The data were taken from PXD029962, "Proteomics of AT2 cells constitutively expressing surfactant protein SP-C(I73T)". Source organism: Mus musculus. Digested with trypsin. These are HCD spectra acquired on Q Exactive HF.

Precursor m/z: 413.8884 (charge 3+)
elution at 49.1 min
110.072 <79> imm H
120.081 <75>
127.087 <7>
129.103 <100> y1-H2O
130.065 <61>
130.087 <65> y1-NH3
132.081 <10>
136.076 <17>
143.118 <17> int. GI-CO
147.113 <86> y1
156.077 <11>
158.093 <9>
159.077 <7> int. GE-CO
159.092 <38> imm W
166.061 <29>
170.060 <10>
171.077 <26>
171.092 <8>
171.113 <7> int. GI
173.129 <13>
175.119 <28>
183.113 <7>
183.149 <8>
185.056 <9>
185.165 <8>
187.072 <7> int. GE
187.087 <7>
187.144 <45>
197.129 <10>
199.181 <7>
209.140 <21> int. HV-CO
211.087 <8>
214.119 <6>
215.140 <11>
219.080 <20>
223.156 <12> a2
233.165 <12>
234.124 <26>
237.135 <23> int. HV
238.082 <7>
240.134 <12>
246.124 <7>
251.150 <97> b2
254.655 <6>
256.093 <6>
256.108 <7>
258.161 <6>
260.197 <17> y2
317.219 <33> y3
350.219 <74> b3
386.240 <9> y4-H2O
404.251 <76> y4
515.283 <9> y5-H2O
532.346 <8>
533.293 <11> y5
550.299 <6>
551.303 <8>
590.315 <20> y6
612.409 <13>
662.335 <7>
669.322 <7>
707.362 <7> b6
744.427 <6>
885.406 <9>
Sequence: IHVWNGESGIK
Est. probability: 99%
Elemental formula: C56H86N16O16
Calculated monoisotopic mass: 1238.6408 Da
Mass error: +2.1 ppm
Intensity explained: 57%
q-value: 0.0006
Source protein: WD repeat-containing protein 82 (Wdr82, Q8BFQ4)
Measured neutral mass: 1238.643 Da
Stretches of unproven order: I1-H2, W4-N5